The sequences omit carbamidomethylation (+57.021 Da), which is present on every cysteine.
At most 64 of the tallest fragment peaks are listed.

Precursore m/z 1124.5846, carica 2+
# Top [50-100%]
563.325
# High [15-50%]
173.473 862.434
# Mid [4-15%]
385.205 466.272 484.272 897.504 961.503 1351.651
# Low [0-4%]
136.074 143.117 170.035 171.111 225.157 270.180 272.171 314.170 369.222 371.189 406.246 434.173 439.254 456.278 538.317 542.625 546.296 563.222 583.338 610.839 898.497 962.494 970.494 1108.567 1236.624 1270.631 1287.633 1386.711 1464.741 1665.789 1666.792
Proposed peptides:
- GLVDVVSNIDQFVPSDPPPPR 0.99
Formula: C101H158N26O32
Error: +0.5 ppm
Share of listed intensity explained: 81%
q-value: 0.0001
Taxon: Labeo rohita
Matched peaks: {"y5+": 563.33, "y8+": 862.43, "b4+": 385.21, "b5+": 484.27, "y12+": 1351.65, "y4+": 466.27, "b9+": 897.50, "y9+": 961.50, "y15+ isotope": 1666.79, "y11+": 1236.62, "a5+": 456.28, "y10+": 1108.57, "y15+": 1665.79, "y3+": 369.22, "internal-VDV": 314.17, "b12-NH3+": 1270.63, "b2+": 171.11, "b6+": 583.34, "a2+": 143.12, "b12+": 1287.63, "b13+": 1386.71, "b3+": 270.18, "y13+": 1464.74, "y5-NH3+": 546.30, "y2+": 272.17}

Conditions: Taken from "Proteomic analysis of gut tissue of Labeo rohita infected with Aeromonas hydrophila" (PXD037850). The origin of the sample is Labeo rohita. Recorded for this sample: material: intestine tissue; treatment: vehicle (PBS injection); time: 48 hours post infection. Protein cleavage by trypsin. Mass spectrometer Orbitrap Fusion, fragmentation HCD.